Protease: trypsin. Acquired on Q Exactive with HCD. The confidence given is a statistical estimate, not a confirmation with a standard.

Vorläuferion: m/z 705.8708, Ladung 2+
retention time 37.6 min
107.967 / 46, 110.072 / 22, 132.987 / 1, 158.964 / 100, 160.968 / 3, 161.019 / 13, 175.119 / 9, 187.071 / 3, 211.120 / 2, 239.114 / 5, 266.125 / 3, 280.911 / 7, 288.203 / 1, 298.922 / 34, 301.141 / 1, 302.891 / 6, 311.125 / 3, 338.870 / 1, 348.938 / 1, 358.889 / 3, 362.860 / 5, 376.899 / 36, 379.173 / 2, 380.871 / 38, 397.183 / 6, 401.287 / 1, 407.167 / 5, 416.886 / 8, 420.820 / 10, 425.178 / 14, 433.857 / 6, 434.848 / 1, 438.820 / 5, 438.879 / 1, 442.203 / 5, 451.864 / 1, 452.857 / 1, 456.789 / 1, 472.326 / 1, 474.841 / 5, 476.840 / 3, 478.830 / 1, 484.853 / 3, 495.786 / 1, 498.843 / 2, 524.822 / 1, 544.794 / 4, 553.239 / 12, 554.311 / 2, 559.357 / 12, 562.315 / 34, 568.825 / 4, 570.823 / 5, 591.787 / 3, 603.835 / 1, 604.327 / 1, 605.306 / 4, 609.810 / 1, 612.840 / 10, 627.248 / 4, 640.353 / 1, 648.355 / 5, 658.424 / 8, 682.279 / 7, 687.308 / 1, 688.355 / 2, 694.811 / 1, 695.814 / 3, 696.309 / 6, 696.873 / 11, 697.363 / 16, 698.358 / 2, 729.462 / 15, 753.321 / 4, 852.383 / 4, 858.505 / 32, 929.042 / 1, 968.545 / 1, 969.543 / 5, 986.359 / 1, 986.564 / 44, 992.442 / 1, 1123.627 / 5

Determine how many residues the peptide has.
Length: 13 residues.

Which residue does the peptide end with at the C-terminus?
It is arginine (R).

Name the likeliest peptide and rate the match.
DATHQEAVSALLR 99%

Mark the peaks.
y9 at 986.56; y10++ at 562.32; y8 at 858.51; imm(H) at 110.07; prec-NH3++ at 697.36; y7 at 729.46; b4 at 425.18; b5 at 553.24; y5 at 559.36; y11++ at 612.84; y1 at 175.12; y6 at 658.42; b6 at 682.28; a4 at 397.18; internal-TH at 239.11; b4-H2O at 407.17; y12++ at 648.36; y10 at 1123.63; y9-NH3 at 969.54; b8 at 852.38; b7 at 753.32; b2 at 187.07; internal-HQ at 266.13; internal-TH-CO at 211.12; y2 at 288.20; y11-NH3++ at 604.33; y9-H2O at 968.55; b10-H2O at 992.44; y3 at 401.29; b12-H2O++ at 609.81; y4 at 472.33; y11-H2O++ at 603.84

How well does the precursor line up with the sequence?
The computed m/z is 705.8704; the error is therefore +0.5 ppm.

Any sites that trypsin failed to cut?
None were missed.